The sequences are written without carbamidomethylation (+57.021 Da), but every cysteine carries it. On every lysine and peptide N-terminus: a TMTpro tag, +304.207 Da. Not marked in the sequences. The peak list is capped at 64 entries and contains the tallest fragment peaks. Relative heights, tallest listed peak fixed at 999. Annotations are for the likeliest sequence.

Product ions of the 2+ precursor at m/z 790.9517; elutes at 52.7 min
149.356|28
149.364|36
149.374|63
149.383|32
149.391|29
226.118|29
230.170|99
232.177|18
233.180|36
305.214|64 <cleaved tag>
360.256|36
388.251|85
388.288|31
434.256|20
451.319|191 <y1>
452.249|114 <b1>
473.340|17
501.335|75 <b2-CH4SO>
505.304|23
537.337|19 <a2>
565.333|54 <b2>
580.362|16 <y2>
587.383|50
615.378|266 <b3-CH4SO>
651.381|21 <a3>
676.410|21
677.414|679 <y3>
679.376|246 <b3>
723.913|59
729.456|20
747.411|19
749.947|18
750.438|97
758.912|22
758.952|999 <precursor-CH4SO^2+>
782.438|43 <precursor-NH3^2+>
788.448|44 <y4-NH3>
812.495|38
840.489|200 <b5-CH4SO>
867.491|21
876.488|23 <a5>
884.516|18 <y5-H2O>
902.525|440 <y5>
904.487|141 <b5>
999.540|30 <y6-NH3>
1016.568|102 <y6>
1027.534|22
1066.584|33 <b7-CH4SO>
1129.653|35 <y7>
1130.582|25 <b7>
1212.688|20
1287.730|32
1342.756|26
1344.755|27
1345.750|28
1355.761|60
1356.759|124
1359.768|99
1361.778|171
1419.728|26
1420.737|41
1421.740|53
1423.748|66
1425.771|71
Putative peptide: M(+15.99)LNPQPEK, confident
Mods: oxidation on M1; Chemical formula: C57[13C]14H119N13[15N]4O20S; Precursor mass error: -0.0 ppm; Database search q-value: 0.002; Protein: Exportin-T (XPOT, O43592); Location: 91-98; Peptide ends: one end was not made by the enzyme

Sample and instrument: The biological material was derived from Homo sapiens. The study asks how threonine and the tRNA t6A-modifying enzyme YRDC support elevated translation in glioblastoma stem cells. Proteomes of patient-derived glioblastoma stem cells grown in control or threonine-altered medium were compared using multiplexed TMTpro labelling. Experimental condition: strain: GSC456; material: glioblastoma stem cells; health: glioblastoma; fraction: 04. The enzyme used for digestion was trypsin. Measured on Orbitrap Fusion Lumos (HCD).